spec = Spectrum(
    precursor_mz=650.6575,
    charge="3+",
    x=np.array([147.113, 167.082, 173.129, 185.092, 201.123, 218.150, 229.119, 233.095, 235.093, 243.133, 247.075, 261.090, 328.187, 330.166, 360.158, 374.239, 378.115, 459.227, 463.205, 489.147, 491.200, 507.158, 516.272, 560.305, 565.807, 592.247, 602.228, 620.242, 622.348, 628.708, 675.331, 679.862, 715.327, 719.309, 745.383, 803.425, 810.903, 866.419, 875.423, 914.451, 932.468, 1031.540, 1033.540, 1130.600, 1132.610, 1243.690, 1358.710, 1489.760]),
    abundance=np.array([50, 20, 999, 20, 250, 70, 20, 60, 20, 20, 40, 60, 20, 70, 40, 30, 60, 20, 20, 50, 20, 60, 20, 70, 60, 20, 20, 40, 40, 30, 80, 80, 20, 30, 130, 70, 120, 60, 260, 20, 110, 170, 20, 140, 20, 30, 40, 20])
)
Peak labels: 147.11: y1 +K, 218.15: y2 +A, 374.24: y4 +GV, 560.31: y6 +GE, 675.33: y7 +N[+0.9840], 803.43: y8 +K, 932.47: y9 +E, 1031.54: y10 +V, 516.27: y10^2, 1130.60: y11 +V, 565.81: y11^2, 1243.69: y12 +I, 622.35: y12^2, 1358.71: y13 +D, 679.86: y13^2, 1489.76: y14 +M, 745.38: y14^2, 810.90: y15^2 +M, 875.42: y16^2 +E, 201.12: b2 +SI, 330.17: b3 +E, 592.25: b5 +MM, 914.45: y9-18, 866.42: y16-18^2, 173.13: a2, 229.12: int DI, 233.10: int EM-28, 243.13: int IE, 247.08: int MD, 261.09: int EM, 328.19: int DIV, 360.16: int MDI, 378.12: int MMD, 459.23: int MDIV, 491.20: int MMDI, 507.16: int EMMD
Best candidate: SIEMMDIVVEKN[+0.9840]GEGVAK (confidence 99%)
Modified residues: deamidation on N12 | Mass error: +1.1 ppm | Share of listed intensity explained: 92% | Bond coverage: 14 of 17 | Taxon: Mus musculus | Precursor neutral mass: 1948.951 Da

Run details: In terms of species, the sample is from Mus musculus. Experimental condition: material: brain. The proteins underwent trypsin digestion. The instrument was Q Exactive.